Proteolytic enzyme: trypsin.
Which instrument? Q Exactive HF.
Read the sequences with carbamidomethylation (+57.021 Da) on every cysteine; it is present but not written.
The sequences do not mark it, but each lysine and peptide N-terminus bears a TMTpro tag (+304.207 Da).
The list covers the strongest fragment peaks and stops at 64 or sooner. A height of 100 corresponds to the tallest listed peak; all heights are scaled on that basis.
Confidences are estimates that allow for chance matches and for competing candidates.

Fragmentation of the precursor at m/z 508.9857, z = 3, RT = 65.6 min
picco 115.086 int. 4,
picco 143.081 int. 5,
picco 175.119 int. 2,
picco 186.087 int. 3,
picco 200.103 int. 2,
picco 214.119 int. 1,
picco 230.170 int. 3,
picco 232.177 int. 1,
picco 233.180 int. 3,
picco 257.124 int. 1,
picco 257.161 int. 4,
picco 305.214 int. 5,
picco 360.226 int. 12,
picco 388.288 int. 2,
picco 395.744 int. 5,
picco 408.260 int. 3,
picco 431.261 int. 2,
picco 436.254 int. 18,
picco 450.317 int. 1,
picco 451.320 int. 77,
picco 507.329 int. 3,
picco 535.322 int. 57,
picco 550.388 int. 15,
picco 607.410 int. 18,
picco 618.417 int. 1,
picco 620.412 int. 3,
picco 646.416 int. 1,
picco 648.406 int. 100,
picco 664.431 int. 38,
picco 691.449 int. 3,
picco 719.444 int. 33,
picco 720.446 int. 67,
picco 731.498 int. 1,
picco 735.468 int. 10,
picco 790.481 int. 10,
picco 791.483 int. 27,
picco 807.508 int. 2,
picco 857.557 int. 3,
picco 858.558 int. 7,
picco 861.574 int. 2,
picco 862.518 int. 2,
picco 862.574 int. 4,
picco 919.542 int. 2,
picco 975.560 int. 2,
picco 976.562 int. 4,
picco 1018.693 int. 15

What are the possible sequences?
MVLAAAGGVK (prob. 0.99)

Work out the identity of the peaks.
b3 = 648.406, y1 = 451.320, b2 = 535.322, y4 = 664.431, b4 = 719.444, b1 = 436.254, y3 = 607.410, y2 = 550.388, y5 = 735.468, b5 = 790.481, intact tag = 305.214, internal-AA = 143.081, internal-AA-CO = 115.086, a3 = 620.412, a2 = 507.329, a4 = 691.449, internal-AGG = 186.087, a1 = 408.260, internal-AAG = 200.103, b8 = 975.560, internal-AAGG = 257.124, y4-H2O = 646.416, internal-AAA = 214.119

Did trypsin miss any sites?
The peptide contains none.

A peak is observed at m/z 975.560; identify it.
The ion at m/z 975.560 is b8, corresponding to the first 8 residues (MVLAAAGG), charge 1+.